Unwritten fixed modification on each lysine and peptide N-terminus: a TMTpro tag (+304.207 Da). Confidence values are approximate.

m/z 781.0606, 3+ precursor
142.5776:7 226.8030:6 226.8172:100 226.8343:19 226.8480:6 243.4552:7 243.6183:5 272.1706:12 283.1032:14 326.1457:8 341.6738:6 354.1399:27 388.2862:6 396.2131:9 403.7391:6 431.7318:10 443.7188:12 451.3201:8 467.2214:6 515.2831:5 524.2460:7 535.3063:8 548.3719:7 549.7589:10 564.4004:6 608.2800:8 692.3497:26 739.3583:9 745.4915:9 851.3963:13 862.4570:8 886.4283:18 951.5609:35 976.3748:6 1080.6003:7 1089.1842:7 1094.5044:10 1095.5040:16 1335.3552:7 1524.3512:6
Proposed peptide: TEM[Oxidation]GFM[Oxidation]EVEPGEIALVPR
Confidence: 90%
Elemental formula: C96[13C]7H166N22[15N]2O33S2
Theoretical neutral mass: 2340.1666 Da
Precursor mass error: -2.8 ppm
Backbone bonds with an ion: 6 of 17
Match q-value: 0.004
Ion assignments: y2 = 272.1706, y9 = 951.5609, y10 = 1080.6003, b2 = 535.3063, b4 = 739.3583, b5 = 886.4283

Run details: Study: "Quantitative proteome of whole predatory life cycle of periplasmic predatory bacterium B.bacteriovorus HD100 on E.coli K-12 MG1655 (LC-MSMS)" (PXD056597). Sample origin: Bdellovibrio bacteriovorus HD100. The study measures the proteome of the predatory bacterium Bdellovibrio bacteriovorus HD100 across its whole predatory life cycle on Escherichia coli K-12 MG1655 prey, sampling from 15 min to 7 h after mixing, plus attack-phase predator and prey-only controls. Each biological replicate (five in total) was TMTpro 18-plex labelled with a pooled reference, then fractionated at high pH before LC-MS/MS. The digesting enzyme was trypsin. MS/MS acquired on Orbitrap Fusion Lumos.